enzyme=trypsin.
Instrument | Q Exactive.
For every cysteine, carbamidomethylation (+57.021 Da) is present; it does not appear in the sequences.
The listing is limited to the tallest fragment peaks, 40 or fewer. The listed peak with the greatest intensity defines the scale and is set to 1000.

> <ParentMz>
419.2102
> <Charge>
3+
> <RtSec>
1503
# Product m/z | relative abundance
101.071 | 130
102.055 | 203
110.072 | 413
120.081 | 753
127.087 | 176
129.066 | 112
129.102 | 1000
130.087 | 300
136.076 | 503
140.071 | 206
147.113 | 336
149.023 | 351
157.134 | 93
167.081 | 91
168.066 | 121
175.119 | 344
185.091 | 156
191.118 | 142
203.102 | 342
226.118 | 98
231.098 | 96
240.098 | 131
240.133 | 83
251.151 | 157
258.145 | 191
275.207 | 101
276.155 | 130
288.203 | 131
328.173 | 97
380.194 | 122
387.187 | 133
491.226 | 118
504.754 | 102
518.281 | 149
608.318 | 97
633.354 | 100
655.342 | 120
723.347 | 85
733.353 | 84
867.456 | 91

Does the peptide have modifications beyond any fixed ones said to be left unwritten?
None to report.

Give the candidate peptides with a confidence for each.
* TEQEIHIEEK	high, 99%

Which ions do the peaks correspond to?
- 101.07: imm. Q
- 102.06: imm. E
- 110.07: imm. H
- 129.10: y1-H2O
- 130.09: y1-NH3
- 147.11: y1
- 203.10: y3²⁺
- 231.10: b2
- 258.15: y2-H2O
- 276.16: y2
- 328.17: y5²⁺
- 380.19: int. EIH
- 387.19: y3-H2O
- 504.75: y8-NH3²⁺
- 518.28: y4
- 655.34: y5

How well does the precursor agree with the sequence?
Theory gives m/z 419.2103; the error is then -0.3 ppm.

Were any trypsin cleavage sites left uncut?
The peptide contains none.

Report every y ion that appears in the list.
y1, y2, y3, y4 and y5.

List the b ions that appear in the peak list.
b2.